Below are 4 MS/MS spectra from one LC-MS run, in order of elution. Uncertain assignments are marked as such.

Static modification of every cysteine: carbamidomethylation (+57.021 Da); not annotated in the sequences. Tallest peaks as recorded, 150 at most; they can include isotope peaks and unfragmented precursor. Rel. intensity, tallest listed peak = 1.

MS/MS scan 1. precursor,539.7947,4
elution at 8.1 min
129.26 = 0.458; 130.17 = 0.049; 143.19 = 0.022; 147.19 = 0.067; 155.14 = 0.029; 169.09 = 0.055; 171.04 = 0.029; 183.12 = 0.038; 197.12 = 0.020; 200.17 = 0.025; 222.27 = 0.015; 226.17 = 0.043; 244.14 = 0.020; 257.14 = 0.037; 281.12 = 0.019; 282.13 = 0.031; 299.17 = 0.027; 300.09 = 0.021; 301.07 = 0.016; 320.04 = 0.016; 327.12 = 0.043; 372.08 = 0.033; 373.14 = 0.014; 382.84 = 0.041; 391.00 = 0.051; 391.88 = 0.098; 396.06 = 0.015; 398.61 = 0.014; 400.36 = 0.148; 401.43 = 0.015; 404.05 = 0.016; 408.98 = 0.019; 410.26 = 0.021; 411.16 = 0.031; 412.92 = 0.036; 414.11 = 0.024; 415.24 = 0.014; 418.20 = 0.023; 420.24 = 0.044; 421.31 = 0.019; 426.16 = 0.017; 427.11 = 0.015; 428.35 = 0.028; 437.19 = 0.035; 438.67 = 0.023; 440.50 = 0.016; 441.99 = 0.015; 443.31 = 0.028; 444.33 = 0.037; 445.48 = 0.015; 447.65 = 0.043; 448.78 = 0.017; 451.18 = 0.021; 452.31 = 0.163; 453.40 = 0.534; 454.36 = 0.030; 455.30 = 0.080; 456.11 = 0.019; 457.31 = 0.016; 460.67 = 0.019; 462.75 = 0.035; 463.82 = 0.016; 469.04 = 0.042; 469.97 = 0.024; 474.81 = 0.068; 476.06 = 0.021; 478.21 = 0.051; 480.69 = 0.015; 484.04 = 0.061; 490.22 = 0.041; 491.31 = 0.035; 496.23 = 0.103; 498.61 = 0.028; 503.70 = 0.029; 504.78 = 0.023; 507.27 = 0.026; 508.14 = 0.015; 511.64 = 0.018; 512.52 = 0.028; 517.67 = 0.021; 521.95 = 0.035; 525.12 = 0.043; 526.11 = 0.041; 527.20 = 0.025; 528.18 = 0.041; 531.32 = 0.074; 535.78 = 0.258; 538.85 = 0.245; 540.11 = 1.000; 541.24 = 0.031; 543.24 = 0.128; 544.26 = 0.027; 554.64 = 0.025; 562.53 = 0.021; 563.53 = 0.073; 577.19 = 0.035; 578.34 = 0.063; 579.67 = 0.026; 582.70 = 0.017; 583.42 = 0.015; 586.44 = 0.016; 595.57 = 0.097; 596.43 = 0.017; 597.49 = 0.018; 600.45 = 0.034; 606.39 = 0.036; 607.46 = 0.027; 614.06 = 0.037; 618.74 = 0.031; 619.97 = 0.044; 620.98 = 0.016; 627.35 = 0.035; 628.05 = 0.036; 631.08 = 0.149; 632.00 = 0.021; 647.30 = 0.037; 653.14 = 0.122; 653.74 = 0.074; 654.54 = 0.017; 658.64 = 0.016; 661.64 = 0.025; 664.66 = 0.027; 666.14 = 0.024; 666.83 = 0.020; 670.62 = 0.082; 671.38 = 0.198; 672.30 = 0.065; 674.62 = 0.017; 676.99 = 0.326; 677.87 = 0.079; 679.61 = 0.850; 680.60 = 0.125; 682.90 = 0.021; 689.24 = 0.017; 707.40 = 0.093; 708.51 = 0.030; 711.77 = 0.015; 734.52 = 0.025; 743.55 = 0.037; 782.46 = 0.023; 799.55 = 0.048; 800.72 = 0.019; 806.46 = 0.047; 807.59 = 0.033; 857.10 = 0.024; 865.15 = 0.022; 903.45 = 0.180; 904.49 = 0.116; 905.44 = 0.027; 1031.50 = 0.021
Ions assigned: none made
Suggested sequence: unassigned
Precursor neutral mass: 2155.150 Da

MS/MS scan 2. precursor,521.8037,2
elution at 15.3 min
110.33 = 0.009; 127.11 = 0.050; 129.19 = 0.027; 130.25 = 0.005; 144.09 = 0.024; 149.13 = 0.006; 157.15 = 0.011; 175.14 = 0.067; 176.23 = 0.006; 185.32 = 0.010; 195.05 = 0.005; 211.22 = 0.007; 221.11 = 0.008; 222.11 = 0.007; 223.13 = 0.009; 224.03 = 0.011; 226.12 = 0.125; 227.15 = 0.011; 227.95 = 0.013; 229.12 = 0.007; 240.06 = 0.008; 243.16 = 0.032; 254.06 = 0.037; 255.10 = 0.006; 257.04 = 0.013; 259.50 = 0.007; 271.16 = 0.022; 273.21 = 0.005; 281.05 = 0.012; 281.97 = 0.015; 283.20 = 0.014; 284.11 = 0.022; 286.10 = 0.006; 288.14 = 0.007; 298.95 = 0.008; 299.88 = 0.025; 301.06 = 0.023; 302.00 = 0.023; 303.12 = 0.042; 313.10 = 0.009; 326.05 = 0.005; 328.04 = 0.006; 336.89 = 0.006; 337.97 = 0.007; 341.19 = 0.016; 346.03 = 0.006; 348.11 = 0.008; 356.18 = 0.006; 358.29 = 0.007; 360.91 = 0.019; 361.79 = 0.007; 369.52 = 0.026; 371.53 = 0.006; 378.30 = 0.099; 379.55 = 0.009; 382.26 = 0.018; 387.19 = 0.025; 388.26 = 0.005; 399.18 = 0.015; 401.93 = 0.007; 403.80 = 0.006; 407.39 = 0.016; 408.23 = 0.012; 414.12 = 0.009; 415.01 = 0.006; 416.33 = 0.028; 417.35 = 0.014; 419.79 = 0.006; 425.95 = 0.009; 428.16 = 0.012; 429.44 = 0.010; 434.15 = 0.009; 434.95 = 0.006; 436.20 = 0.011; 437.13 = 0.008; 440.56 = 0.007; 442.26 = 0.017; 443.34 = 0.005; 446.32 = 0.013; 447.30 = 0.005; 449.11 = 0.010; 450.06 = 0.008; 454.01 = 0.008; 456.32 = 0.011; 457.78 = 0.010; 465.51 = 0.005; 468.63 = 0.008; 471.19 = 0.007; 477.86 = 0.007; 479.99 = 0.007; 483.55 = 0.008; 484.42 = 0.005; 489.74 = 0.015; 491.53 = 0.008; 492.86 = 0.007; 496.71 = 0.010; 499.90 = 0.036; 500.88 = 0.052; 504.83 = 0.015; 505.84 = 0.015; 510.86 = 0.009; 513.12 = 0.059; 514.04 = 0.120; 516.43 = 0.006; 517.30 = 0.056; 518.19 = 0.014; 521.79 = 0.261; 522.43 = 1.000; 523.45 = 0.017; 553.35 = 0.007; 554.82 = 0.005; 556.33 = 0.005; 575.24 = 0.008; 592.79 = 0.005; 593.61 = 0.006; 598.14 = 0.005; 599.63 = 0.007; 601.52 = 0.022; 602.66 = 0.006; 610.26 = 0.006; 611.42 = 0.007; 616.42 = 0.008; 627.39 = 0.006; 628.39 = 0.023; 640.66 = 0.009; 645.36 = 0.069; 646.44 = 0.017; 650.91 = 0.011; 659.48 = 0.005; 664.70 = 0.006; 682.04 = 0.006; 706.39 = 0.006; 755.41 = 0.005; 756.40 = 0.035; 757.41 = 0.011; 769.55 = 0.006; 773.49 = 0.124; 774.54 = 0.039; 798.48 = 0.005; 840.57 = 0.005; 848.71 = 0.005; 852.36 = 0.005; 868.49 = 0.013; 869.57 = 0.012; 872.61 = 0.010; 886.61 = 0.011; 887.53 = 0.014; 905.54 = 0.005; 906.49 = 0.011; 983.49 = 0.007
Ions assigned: 175.14: y1; 773.49: y7; 886.61: y8; 553.35: b5; 868.49: b8; 157.15: y1-H2O; 756.40: y7-NH3; 129.19: a1; 341.19: a3; 513.12: precursor-H2O^2; 757.41: y7-NH3 iso1; 774.54: y7 iso1
Suggested sequence: RLVLAEADR
Posterior probability: 55%
Precursor neutral mass: 1041.593 Da

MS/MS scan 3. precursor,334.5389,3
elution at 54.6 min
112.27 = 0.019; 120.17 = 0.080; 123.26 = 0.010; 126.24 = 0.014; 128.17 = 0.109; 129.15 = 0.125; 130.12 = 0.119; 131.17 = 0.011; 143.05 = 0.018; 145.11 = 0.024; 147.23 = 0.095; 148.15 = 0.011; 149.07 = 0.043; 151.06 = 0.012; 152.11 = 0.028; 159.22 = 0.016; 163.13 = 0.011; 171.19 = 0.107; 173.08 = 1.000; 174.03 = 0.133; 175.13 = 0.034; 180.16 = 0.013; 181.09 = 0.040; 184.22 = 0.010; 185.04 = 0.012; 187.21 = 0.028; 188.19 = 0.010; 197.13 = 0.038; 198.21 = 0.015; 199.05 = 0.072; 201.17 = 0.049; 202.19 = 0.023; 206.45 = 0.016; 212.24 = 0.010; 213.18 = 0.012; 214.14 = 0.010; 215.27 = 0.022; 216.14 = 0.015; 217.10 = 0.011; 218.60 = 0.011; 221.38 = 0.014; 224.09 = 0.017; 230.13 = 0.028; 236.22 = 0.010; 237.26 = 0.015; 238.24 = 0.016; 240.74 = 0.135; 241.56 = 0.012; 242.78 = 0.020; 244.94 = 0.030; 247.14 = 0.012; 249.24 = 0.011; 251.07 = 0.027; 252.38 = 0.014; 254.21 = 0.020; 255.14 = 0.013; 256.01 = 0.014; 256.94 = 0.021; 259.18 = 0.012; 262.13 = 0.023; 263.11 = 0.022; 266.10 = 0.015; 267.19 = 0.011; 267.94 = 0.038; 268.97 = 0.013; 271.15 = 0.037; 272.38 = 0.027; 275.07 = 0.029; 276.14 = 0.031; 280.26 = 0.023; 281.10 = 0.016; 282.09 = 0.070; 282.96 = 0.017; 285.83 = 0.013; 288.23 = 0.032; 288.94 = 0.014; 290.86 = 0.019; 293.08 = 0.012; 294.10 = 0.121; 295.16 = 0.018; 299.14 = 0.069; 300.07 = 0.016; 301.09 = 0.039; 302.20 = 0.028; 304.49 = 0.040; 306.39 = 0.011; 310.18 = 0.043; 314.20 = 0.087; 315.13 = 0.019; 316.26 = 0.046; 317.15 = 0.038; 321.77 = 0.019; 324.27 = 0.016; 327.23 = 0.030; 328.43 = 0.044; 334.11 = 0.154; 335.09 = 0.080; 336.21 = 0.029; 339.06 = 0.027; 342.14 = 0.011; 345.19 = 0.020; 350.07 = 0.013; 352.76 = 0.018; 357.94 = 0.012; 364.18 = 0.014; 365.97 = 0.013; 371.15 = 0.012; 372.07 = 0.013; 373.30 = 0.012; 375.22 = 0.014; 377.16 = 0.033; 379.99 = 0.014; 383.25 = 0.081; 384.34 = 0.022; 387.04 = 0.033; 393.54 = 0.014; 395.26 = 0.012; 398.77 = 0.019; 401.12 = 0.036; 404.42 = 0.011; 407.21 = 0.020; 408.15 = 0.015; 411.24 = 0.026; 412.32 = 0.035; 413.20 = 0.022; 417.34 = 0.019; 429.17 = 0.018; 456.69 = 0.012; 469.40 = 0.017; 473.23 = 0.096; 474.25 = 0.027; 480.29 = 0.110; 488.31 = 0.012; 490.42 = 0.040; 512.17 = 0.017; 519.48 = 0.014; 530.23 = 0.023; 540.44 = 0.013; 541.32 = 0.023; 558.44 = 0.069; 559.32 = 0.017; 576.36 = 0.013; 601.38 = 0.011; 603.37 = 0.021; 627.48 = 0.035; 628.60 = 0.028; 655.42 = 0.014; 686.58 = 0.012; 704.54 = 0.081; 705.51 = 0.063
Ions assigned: none made
Suggested sequence: unassigned
Precursor neutral mass: 1000.595 Da

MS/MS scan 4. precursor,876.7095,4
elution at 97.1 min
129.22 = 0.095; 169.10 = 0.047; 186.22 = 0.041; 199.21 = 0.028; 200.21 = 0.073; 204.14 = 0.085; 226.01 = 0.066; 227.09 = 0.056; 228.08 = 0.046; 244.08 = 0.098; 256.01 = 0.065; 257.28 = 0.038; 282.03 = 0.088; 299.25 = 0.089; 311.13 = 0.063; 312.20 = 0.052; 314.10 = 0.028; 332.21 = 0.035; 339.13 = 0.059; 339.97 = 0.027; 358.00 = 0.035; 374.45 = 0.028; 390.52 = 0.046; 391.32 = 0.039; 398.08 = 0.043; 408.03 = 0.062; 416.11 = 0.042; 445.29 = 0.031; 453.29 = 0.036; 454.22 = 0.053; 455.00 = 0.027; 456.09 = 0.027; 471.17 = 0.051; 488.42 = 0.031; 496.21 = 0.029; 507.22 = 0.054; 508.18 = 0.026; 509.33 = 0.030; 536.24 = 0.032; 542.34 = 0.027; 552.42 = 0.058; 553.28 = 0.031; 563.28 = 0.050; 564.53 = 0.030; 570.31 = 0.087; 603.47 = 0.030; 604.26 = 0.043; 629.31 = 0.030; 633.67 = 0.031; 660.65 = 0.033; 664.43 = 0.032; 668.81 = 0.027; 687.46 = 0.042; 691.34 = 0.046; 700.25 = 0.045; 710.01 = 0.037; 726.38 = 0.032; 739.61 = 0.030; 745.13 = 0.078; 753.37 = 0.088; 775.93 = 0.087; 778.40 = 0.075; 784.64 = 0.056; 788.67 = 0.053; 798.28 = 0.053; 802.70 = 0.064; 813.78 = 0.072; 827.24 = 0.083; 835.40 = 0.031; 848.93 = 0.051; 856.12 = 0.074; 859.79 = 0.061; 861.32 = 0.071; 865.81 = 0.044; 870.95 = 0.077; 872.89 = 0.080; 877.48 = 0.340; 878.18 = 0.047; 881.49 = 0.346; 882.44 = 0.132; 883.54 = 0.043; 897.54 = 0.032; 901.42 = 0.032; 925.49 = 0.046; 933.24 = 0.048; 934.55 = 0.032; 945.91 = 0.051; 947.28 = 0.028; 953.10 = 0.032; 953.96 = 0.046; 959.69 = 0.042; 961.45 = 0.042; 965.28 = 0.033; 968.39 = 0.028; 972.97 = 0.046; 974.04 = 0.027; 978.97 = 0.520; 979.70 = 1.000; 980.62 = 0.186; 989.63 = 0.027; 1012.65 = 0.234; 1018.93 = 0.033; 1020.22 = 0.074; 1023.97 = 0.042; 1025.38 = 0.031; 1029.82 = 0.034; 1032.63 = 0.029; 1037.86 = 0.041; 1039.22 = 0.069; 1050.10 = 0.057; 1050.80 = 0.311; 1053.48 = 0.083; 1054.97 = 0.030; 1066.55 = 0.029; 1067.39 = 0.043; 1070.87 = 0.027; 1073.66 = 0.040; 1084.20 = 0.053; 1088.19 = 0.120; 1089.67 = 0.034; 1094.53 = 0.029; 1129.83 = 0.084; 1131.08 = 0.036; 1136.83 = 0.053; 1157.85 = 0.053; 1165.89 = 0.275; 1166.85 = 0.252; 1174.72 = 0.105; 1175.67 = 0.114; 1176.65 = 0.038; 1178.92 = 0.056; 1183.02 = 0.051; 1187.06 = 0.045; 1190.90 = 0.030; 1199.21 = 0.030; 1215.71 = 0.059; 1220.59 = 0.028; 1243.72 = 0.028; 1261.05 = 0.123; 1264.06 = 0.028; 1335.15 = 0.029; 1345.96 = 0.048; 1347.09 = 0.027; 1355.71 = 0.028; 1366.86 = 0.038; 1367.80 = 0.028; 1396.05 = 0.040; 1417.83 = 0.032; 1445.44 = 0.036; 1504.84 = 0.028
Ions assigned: 204.14: y2; 563.28: y5; 282.03: y5^2; 664.43: y6; 961.45: y9; 775.93: y14^2; 978.97: y26^3; 244.08: b2; 471.17: b4; 570.31: b5; 129.22: y1-H2O
Suggested sequence: ENLNVPATVERIEYDPNRTAFIALITFPDGK
Posterior probability: 98%
Elemental formula: C158H247N41O49 | Theoretical neutral mass: 3502.8096 Da | Matched intensity: 12% | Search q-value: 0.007 | Precursor neutral mass: 3502.809 Da

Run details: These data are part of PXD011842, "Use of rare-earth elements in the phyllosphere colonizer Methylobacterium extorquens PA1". The sample originates from Methylorubrum extorquens PA1. Experimental condition: strain: PA1; material: bacterial cells. Cleaved with trypsin. Mass spectrometer: Orbitrap Fusion. Fragmentation method: HCD. Fragment tolerance: 0.5 m/z.